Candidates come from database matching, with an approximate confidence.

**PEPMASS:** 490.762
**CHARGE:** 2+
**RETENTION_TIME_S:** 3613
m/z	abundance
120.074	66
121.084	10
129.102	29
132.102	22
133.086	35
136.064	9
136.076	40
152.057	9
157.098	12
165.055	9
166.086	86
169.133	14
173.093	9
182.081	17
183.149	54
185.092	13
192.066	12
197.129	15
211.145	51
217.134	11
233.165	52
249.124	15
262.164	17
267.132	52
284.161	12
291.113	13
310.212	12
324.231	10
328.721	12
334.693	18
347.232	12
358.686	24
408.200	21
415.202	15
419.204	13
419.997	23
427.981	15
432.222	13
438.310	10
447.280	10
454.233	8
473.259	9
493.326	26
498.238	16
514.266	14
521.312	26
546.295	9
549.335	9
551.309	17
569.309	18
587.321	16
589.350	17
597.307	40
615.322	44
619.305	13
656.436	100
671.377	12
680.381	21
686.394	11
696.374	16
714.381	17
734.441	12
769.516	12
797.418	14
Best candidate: VPLGM[Oxidation]TVTF
Assignment confidence: confident
Chemical formula: C45H73N9O13S
Bond coverage: 6 of 8
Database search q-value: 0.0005
Observed mass: 979.509 Da
Stretches of unproven order: V1-P2, G4-M5
Peaks accounted for: 166.09 -> y1, 267.13 -> y2, 197.13 -> b2, 310.21 -> b3, 514.27 -> b5, 615.32 -> b6, 714.38 -> b7, 249.12 -> y2-H2O, 597.31 -> b6-H2O, 696.37 -> b7-H2O, 797.42 -> b8-H2O, 169.13 -> a2, 587.32 -> a6, 415.20 -> int. PLGM[Oxidation]

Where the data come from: In terms of species, the sample is from Homo sapiens. Sample conditions: strain: C1R.B*35:01; material: B-lymphoblastoid cells; genotype: transfected with HLA-B*35:01; treatment: uninfected; extract: HLA class I peptides immunopurified with W6/32 antibody; fraction: pool 4. Proteolytic digestion was not part of the sample preparation. The instrument was Q Exactive.